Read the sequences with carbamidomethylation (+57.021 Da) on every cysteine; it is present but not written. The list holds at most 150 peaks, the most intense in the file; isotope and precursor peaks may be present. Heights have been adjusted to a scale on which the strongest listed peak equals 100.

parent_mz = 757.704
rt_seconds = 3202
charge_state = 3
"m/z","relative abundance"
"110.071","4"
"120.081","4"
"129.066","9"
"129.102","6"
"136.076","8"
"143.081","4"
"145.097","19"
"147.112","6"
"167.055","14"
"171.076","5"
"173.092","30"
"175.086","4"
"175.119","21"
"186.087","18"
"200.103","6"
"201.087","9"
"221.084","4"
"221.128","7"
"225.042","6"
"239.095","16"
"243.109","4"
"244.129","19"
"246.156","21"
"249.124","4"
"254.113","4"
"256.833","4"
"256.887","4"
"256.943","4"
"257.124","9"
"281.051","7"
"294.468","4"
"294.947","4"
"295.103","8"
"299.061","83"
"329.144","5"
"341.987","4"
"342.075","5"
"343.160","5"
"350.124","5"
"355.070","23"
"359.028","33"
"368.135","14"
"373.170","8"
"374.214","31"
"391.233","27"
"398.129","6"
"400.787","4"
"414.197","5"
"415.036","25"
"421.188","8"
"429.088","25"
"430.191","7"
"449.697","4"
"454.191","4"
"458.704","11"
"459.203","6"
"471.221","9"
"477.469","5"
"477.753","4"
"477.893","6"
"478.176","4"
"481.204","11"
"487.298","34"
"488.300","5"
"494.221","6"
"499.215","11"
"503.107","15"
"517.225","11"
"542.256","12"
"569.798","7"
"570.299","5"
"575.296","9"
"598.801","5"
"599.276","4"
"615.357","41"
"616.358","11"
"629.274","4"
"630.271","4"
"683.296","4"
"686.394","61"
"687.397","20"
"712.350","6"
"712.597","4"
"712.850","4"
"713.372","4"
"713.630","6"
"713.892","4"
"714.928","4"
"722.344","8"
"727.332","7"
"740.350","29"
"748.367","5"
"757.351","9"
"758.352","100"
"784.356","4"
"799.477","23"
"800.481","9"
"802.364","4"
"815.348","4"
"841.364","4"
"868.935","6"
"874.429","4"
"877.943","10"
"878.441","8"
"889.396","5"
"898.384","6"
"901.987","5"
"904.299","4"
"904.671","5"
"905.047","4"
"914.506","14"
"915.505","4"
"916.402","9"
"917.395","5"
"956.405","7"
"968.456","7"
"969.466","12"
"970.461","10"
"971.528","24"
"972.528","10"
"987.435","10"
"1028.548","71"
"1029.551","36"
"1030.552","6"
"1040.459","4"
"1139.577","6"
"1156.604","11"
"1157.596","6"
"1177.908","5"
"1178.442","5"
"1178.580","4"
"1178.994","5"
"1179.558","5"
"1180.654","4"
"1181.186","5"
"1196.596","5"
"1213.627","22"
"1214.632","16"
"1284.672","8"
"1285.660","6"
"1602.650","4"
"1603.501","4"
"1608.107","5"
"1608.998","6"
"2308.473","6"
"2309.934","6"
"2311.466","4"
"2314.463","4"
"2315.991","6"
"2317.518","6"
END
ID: TAAEGSPSSAGAAGQGGDLAQLQAR - high
PTMs: none
Molecular formula: C91H151N31O37
Calculated mass: 2270.0887 Da
Matched intensity: 47%
Backbone bonds with an ion: 19 of 24
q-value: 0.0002
Protein: Eukaryotic translation initiation factor 3 subunit E (INT6, A0A0F7SUJ9)
Protein's organism: Phaffia rhodozyma
Measured neutral mass: 2270.090 Da
Order not fixed by the main ion series: T1-A2, P7-G11
Fragment ions: 175.12 (y1) | 246.16 (y2) | 374.21 (y3) | 487.30 (y4) | 615.36 (y5) | 686.39 (y6) | 799.48 (y7) | 914.51 (y8) | 971.53 (y9) | 1028.55 (y10) | 1156.60 (y11) | 1213.63 (y12) | 1284.67 (y13) | 877.94 (y19^2+) | 173.09 (b2) | 244.13 (b3) | 373.17 (b4) | 430.19 (b5) | 517.23 (b6) | 916.40 (b11) | 987.44 (b12) | 477.75 (y9-NH3^2+) | 1139.58 (y11-NH3) | 569.80 (y11-H2O^2+) | 1196.60 (y12-NH3) | 598.80 (y12-NH3^2+) | 868.94 (y19-H2O^2+) | 499.22 (b6-H2O) | 683.30 (b8-H2O) | 841.36 (b10-H2O) | 898.38 (b11-H2O) | 1040.46 (b13-H2O) | 145.10 (a2) | 129.07 (int. AG) | 143.08 (int. AA) | 186.09 (int. GQ) | 200.10 (int. AQ) | 201.09 (int. AE) | 243.11 (int. GQG) | 257.12 (int. AGQ) | 329.14 (int. AAEG) | 343.16 (int. PSSA) | 471.22 (int. PSSAGA) | 488.30 (y4 isotope) | 570.30 (y11-H2O^2+ isotope) | 616.36 (y5 isotope) | 687.40 (y6 isotope) | 800.48 (y7 isotope) | 878.44 (y19^2+ isotope) | 915.51 (y8 isotope) | 972.53 (y9 isotope) | 1029.55 (y10 isotope) | 1030.55 (y10 2nd isotope) | 1214.63 (y12 isotope)

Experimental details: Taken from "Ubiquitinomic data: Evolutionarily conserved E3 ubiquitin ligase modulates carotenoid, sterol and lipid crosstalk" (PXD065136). This one is from Phaffia rhodozyma. Conditions of this sample: strain: CBS 6938; material: cells; time: 12 h culture; extract: K-ε-GG ubiquitin remnant peptide enrichment. The sample was digested using trypsin. Instrument used: Q Exactive HF-X. Fragmentation used: HCD.